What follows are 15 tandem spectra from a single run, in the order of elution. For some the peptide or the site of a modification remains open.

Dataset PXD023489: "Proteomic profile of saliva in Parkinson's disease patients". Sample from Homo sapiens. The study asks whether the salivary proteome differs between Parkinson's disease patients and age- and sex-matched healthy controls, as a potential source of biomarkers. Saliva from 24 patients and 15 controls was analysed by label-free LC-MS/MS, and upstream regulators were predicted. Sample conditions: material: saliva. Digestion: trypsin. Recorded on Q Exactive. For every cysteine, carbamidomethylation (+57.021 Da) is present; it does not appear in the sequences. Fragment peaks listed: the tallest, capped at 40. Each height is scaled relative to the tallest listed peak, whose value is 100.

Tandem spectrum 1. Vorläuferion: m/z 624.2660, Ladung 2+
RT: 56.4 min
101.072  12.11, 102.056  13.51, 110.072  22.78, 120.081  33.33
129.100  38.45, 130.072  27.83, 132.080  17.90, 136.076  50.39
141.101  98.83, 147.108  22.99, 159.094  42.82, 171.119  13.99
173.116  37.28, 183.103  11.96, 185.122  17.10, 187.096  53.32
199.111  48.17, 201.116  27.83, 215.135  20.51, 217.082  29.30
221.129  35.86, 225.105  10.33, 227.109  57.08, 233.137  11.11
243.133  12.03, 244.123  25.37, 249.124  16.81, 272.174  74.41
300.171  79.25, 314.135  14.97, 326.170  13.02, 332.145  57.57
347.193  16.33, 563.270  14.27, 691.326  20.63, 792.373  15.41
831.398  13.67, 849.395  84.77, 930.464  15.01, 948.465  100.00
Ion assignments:
332.145  y3
249.124  b2
217.082  y2-H2O
314.135  y3-H2O
221.129  a2
102.056  immonium E
120.081  immonium F
136.076  immonium Y
Ranking:
  TFTCTAAYPES (confidence 0.55)
  something unlisted (confidence 0.45)

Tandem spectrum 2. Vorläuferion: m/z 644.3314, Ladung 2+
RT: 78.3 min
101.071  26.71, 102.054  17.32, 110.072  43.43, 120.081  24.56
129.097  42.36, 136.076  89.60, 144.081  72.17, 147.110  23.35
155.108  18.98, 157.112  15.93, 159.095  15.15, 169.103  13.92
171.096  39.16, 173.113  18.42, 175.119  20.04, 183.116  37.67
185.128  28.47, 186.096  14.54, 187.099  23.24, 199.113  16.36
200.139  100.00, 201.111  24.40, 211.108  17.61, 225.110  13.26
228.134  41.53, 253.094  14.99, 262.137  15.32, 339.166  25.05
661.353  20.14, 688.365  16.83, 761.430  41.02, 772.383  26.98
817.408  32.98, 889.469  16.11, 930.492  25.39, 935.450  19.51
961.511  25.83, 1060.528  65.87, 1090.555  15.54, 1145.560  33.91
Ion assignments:
147.110  y1
262.137  y2
661.353  y6
889.469  y8
1060.528  y10
228.134  b2
211.108  b2-NH3
200.139  a2
Ranking:
  NLGNDLSNVVDK (confidence 0.80)
  something unlisted (confidence 0.20)

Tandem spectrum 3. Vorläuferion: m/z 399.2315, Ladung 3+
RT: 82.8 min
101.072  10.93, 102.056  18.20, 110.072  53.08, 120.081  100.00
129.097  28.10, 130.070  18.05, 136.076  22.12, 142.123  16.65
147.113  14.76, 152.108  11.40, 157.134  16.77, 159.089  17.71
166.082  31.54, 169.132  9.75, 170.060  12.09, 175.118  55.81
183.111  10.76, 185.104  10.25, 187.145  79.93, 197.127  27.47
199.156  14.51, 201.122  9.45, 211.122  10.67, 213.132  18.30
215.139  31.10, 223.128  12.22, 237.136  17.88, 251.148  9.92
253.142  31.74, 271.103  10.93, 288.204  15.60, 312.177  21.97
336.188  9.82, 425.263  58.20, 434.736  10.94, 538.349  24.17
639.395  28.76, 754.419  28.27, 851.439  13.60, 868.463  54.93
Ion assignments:
175.118  y1
312.177  y2
425.263  y3
213.132  y3++
538.349  y4
639.395  y5
754.419  y6
868.463  y7
434.736  y7++
215.139  b2
851.439  y7-NH3
197.127  b2-H2O
187.145  a2
251.148  internal LH
110.072  immonium H
Ranking:
  LTLNDTLLHR (confidence 0.99)
Monoisotopic mass: 1194.6721 Da
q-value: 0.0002
Protein match: Calpain-1 catalytic subunit (CAPN1, P07384)
Termini: one end was not made by the enzyme

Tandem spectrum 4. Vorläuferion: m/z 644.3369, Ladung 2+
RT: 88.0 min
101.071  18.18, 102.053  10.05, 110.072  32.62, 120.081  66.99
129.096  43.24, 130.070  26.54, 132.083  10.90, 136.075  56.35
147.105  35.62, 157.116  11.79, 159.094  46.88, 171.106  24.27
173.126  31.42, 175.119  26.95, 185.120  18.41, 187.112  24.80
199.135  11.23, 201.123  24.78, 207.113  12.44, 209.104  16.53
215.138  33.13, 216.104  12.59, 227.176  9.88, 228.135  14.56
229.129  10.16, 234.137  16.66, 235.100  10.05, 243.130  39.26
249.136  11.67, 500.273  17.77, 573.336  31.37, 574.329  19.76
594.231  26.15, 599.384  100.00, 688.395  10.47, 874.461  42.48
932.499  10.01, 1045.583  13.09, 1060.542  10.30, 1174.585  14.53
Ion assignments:
688.395  y6
874.461  y8
1060.542  y9
1174.585  y11
228.135  b3
101.071  immonium Q
102.053  immonium E
159.094  immonium W
Ranking:
  LGGWGELQNSVK (confidence 0.75)
  something unlisted (confidence 0.25)

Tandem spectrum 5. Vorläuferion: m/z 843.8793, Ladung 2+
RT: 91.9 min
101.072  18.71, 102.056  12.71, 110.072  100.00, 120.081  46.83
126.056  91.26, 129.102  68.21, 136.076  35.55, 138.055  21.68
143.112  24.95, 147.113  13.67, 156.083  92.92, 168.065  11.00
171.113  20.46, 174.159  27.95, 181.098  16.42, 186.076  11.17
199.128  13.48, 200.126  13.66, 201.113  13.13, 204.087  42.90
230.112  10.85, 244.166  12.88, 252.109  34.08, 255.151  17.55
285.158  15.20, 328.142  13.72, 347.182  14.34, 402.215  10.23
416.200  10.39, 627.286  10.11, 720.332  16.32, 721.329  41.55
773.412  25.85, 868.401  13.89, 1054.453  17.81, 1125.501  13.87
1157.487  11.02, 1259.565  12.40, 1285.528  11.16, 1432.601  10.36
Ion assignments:
402.215  y3
252.109  b2
627.286  b5
1157.487  b10
1285.528  b11
1432.601  b12
347.182  b3-H2O
101.072  immonium Q
102.056  immonium E
110.072  immonium H
120.081  immonium F
Ranking:
  HNLFDDENTAQFVH (confidence 0.80)
  something unlisted (confidence 0.20)

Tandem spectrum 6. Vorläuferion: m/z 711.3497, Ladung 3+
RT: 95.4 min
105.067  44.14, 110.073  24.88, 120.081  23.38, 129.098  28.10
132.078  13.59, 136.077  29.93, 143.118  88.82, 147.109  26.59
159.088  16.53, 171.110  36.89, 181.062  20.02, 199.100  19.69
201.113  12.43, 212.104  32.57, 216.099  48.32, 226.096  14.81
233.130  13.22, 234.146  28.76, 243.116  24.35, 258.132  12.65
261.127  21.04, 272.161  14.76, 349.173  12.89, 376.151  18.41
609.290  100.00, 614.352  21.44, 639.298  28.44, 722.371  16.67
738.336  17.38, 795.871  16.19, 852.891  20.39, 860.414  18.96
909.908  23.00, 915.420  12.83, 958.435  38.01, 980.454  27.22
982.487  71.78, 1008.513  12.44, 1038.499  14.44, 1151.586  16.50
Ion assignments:
234.146  y2
349.173  y3
609.290  y5
722.371  y6
982.487  y8
860.414  y15++
171.110  b2
980.454  b9
143.118  a2
376.151  internal PYD
110.073  immonium H
136.077  immonium Y
Ranking:
  AVNQEVSDHGLPYLPYDSK (confidence 0.90)
Monoisotopic mass: 2131.0222 Da
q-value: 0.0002
Protein match: Lactoperoxidase (LPO, P22079)
Termini: one end was not made by the enzyme

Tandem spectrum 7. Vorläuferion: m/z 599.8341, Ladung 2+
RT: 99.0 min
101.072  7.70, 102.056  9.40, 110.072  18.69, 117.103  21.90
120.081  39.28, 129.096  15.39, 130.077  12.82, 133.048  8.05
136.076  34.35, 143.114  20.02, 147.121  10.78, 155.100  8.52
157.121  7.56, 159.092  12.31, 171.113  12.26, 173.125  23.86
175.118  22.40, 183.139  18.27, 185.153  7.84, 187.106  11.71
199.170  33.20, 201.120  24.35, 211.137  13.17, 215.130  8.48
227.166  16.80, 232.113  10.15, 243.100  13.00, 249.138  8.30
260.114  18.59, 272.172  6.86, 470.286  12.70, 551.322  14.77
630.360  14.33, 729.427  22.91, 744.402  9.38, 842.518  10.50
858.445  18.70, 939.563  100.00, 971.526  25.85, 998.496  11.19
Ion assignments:
175.118  y1
630.360  y5
729.427  y6
842.518  y7
939.563  y8
470.286  y8++
232.113  a2
102.056  immonium E
Ranking:
  VCPLVNEVLR (confidence 0.99)
Monoisotopic mass: 1197.6540 Da
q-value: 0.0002
Protein match: BPI fold-containing family A member 1 (BPIFA1, Q9NP55)
Termini: one end was not made by the enzyme

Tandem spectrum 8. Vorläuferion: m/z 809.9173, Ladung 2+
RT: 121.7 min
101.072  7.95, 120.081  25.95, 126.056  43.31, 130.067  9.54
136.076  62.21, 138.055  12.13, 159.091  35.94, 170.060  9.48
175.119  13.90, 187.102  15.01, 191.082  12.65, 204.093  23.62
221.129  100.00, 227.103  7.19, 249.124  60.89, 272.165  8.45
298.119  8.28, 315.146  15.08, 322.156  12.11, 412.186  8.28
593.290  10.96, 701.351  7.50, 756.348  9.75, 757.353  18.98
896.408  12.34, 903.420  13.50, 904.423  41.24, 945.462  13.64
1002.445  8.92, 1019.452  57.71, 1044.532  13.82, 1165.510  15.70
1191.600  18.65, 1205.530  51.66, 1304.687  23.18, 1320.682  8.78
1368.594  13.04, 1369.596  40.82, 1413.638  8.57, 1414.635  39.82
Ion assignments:
175.119  y1
945.462  y8
1044.532  y9
1191.600  y10
1304.687  y11
315.146  b2
298.119  b2-NH3
101.072  immonium Q
120.081  immonium F
159.091  immonium W
Ranking:
  WQLFVNEESTIPR (confidence 0.90)
Monoisotopic mass: 1617.8151 Da
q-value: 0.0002
Protein match: Polymeric immunoglobulin receptor (PIGR, P01833)
Termini: one end was not made by the enzyme

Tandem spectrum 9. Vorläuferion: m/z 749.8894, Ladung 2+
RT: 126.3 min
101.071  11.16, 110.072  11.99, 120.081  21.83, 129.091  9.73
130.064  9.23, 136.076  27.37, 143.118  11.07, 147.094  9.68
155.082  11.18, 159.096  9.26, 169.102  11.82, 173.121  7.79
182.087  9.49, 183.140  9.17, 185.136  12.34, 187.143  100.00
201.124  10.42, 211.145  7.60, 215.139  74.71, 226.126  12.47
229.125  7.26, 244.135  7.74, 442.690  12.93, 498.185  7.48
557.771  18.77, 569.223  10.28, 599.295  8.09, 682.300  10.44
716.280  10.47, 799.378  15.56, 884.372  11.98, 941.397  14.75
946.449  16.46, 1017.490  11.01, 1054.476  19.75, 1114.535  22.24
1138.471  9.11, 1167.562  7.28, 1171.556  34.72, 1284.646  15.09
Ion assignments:
599.295  y5
799.378  y7
946.449  y8
1017.490  y9
1114.535  y10
557.771  y10++
1171.556  y11
1284.646  y12
215.139  b2
187.143  a2
155.082  internal GP
110.072  immonium H
120.081  immonium F
Ranking:
  TLLGPAFAECHALV (confidence 0.99)
Monoisotopic mass: 1497.7650 Da
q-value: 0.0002
Protein match: Mucin-5B (MUC5B, Q9HC84)
Termini: one end was not made by the enzyme

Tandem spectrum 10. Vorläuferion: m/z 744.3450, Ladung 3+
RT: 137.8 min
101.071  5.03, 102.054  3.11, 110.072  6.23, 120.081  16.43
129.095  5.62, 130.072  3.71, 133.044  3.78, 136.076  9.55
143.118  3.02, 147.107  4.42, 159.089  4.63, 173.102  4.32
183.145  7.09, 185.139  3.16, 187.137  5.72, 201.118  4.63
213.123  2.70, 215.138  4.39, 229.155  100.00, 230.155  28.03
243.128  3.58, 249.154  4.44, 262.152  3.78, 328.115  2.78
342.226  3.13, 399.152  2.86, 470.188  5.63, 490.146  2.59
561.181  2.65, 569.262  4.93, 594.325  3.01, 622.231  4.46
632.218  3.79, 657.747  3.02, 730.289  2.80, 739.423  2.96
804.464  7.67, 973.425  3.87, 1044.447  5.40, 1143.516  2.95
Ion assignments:
262.152  y4++
594.325  y5
804.464  y7
622.231  b11++
657.747  b12++
101.071  immonium Q
110.072  immonium H
120.081  immonium F
133.044  immonium C(cam)
Ranking:
  GDTFSCMVGHEALPLAFTQK, carrying a sodium ion in place of a proton (+21.982 Da) at an undetermined site (confidence 0.40)
  something unlisted (confidence 0.60)

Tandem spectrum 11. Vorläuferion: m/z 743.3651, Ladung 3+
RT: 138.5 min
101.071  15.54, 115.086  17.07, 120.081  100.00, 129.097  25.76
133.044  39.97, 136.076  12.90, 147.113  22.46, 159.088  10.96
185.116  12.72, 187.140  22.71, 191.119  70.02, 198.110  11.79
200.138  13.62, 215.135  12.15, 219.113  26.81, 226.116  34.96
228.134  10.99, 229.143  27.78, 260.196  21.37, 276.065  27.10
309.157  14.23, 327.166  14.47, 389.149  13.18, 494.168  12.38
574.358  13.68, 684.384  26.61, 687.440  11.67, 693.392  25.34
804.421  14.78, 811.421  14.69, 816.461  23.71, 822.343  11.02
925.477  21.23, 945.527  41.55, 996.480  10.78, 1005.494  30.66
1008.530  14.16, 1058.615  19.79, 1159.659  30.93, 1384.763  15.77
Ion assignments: none made
Ranking: none found

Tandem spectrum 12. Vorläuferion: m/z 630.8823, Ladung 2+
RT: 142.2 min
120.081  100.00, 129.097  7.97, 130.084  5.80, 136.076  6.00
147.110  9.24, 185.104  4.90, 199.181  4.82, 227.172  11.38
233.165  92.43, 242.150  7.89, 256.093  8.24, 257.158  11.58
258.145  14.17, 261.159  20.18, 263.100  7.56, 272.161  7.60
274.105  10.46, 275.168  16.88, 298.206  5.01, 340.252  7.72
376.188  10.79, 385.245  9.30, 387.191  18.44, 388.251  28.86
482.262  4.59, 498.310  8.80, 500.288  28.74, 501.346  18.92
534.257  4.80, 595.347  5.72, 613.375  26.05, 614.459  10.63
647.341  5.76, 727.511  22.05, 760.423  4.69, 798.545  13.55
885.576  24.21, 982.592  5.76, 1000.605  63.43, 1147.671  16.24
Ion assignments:
147.110  y1
275.168  y2
388.251  y3
501.346  y4
727.511  y6
798.545  y7
885.576  y8
1000.605  y9
1147.671  y10
261.159  b2
376.188  b3
534.257  b5
647.341  b6
760.423  b7
130.084  y1-NH3
258.145  y2-NH3
982.592  y9-H2O
233.165  a2
242.150  internal LQ
256.093  internal DSA-H2O
263.100  internal FD
272.161  internal SAL
274.105  internal DSA
385.245  internal SALL
120.081  immonium F
Ranking:
  LFDSALLLLQK (confidence 0.99)
Monoisotopic mass: 1259.7489 Da
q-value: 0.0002
Protein match: BPI fold-containing family B member 2 (BPIFB2, Q8N4F0)
Termini: one end was not made by the enzyme

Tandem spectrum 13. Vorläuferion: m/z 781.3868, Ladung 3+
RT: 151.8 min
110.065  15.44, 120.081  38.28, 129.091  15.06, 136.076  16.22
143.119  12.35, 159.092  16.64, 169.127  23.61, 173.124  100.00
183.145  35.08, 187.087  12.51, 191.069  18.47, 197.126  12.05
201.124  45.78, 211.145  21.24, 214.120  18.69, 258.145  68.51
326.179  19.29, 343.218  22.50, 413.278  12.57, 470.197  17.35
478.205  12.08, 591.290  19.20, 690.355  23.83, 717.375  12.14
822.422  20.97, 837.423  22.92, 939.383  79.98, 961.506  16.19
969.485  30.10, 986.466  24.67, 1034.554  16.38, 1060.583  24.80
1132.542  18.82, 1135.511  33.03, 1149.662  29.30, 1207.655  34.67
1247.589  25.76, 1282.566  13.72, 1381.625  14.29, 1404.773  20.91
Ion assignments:
191.069  y2
939.383  y8
1135.511  y10
1282.566  y11
1381.625  y12
986.466  y17++
201.124  b2
258.145  b3
961.506  b9
1060.583  b10
1207.655  b11
478.205  internal PENH
591.290  internal PENHI
690.355  internal PENHIV
120.081  immonium F
Ranking:
  SLGLPENHIVFPVPIDQCIDG and a sodium ion in place of a proton (+21.982 Da), position not fixed by the fragments (confidence 0.40)
  something unlisted (confidence 0.60)

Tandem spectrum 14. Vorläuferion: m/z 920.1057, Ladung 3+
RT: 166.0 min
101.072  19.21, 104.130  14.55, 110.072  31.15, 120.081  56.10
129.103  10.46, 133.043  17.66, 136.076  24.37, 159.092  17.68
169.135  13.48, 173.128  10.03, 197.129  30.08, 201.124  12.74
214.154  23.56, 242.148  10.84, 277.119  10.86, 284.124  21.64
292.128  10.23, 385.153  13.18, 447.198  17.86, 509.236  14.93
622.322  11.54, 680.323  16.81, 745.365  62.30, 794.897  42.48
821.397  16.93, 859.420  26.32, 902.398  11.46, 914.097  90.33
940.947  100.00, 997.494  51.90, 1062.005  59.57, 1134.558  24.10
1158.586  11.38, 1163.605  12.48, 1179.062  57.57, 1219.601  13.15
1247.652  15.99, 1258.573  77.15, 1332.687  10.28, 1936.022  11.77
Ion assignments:
745.365  y12++
794.897  y13++
859.420  y14++
940.947  y15++
997.494  y16++
1062.005  y17++
1179.062  y19++
242.148  b2
385.153  b3-NH3
101.072  a1
214.154  a2
914.097  p-H2O+++
169.135  internal VP-CO
173.128  internal SL-CO
197.129  internal VP
201.124  internal SL
277.119  internal FE
120.081  immonium F
133.043  immonium C(cam)
136.076  immonium Y
159.092  immonium W
Ranking:
  QLCSFEIYEVPWEDRMSLVNSR (confidence 0.90)
Monoisotopic mass: 2757.2891 Da

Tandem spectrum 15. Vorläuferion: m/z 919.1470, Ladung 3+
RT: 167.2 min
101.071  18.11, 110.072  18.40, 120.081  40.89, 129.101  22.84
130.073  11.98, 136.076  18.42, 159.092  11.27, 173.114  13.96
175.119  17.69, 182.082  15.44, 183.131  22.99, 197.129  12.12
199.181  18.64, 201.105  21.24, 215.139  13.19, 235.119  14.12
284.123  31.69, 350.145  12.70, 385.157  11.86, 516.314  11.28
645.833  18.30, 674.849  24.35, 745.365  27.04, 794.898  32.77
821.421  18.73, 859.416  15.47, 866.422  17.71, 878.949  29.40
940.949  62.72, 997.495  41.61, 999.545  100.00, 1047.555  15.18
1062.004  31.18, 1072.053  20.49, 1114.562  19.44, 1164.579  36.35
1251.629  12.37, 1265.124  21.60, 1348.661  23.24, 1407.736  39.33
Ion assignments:
175.119  y1
516.314  y4
999.545  y9
1114.562  y10
1251.629  y11
1348.661  y12
674.849  y12++
1072.053  y19++
1265.124  y22++
1407.736  b12
821.421  b14++
878.949  b15++
199.181  a2
235.119  internal PH
284.123  internal DPA
350.145  internal PHD
101.071  immonium Q
110.072  immonium H
120.081  immonium F
Ranking:
  LLEQEFADVIVKPHDPATVDEVLR with a sodium ion in place of a proton (+21.982 Da); the site is not settled (confidence 0.40)
  something unlisted (confidence 0.60)